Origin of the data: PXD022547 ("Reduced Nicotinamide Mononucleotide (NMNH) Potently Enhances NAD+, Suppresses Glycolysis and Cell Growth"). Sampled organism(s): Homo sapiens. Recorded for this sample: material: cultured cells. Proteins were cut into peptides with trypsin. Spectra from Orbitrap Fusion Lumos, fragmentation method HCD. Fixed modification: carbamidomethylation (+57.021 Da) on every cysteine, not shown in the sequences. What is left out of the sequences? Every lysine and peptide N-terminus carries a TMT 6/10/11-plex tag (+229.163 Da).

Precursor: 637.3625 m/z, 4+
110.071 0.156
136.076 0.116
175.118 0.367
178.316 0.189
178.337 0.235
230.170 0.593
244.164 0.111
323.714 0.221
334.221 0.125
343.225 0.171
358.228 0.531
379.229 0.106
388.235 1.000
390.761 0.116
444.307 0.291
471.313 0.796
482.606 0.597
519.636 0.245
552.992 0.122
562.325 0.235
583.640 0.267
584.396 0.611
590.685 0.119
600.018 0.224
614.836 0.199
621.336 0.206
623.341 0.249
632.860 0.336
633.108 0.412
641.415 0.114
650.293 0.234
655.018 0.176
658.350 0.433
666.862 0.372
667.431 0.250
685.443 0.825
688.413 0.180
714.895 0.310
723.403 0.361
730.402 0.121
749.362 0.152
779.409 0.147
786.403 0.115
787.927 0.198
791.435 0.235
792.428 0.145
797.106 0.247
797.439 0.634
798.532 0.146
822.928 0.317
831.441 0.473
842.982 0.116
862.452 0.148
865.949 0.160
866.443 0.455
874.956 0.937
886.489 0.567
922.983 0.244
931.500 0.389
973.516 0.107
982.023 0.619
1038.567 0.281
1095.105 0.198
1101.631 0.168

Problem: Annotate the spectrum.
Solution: {"y1": 175.118, "cleaved tag": 230.170, "y3(2+)": 323.714, "b1": 358.228, "y4-H2O(2+)": 379.229, "y4(2+)": 388.235, "b2": 471.313, "y10(3+)": 482.606, "y13(3+)": 583.640, "b3": 584.396, "y8-NH3(2+)": 614.836, "y14(3+)": 621.336, "y8(2+)": 623.341, "precursor-H2O(4+)": 632.860, "precursor-NH3(4+)": 633.108, "y15(3+)": 655.018, "y9-NH3(2+)": 658.350, "y9(2+)": 666.862, "b4-H2O": 667.431, "b4": 685.443, "y10-NH3(2+)": 714.895, "y10(2+)": 723.403, "y17(3+)": 730.402, "y11-NH3(2+)": 779.409, "y11(2+)": 787.927, "b17(3+)": 791.435, "b5": 798.532, "y12-NH3(2+)": 822.928, "y12(2+)": 831.441, "y13-H2O(2+)": 865.949, "y13-NH3(2+)": 866.443, "y13(2+)": 874.956, "b14(2+)": 886.489, "y14-NH3(2+)": 922.983, "y14(2+)": 931.500, "y15-NH3(2+)": 973.516, "y15(2+)": 982.023, "y16(2+)": 1038.567, "y17(2+)": 1095.105, "b8": 1101.631}

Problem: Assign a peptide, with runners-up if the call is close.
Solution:
1. QLLTLSSELSQARDENKR 99%